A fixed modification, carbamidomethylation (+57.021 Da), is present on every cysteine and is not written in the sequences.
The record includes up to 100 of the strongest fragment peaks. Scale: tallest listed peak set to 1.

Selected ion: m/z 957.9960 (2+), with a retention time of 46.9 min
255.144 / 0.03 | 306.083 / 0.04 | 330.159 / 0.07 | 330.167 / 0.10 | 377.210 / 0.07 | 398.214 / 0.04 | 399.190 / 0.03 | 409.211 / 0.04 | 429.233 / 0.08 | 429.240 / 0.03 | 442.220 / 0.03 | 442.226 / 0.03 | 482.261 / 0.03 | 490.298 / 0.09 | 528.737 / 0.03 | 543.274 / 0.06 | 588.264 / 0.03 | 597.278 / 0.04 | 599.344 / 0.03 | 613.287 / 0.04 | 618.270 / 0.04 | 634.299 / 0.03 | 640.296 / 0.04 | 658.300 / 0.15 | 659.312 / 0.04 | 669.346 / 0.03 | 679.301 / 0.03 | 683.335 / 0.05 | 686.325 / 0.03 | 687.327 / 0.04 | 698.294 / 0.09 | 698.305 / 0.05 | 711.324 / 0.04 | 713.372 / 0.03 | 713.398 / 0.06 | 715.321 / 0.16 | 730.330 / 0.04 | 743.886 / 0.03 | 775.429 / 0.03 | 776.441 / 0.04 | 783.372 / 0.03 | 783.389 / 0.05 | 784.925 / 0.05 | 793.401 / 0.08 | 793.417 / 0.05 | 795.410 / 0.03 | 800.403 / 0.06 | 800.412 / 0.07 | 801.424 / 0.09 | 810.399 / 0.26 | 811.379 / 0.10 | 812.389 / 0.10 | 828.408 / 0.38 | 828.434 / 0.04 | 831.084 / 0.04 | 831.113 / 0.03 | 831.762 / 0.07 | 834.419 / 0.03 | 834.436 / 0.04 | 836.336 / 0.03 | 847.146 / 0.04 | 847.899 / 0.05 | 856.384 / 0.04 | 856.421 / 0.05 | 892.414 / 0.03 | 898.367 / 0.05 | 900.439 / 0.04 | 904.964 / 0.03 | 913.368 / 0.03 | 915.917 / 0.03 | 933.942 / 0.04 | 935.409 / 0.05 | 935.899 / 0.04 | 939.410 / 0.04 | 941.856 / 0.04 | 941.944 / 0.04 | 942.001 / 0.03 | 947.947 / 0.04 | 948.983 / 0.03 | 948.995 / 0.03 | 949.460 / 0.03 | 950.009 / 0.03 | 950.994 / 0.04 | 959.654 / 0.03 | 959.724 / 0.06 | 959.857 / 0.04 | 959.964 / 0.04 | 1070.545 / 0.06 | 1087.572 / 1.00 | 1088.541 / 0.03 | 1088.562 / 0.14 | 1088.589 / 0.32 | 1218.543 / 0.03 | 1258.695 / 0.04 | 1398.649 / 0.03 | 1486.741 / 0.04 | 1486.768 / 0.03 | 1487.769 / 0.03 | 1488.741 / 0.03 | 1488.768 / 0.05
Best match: TDLVNDGLPNTDAVLTTR [99%]
Mods: none; Formula: C80H135N23O31; Monoisotopic mass: 1913.9694 Da; Explained intensity: 47%; Protein match: NAD(P)H-quinone oxidoreductase subunit I, chloroplastic (NEF87_001209, A0ABY6HR14); Location: 366-383; Taxon: Candidatus Lokiarchaeum; Order not fixed by the main ion series: T1-L3, P9-T11, D12-V14, T16-R18
Peak assignments: y3 at 377.210, y4 at 490.298, y7 at 775.429, y10 at 1087.572, y14 at 1486.741, y14^2 at 743.886, y15^2 at 793.417, b3 at 330.167, b4 at 429.233, b5 at 543.274, b6 at 658.300, b7 at 715.321, b8 at 828.408, y10-NH3 at 1070.545, b6-H2O at 640.296, b7-NH3 at 698.294, b8-H2O at 810.399, b8-NH3 at 811.379, a7 at 687.327, a8 at 800.412, prec-H2O^2 at 948.983, internal DLVN at 442.226, b8-NH3 13C at 812.389

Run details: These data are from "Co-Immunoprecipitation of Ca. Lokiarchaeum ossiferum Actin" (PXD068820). Species: Candidatus Lokiarchaeum ossiferum. Sample details: material: formaldehyde-crosslinked cell lysate; treatment: anti-Lokiactin antibody pull-down; extract: immunoprecipitation, on-bead digest. Enzymatic digestion was performed using trypsin. MS used: timsTOF HT.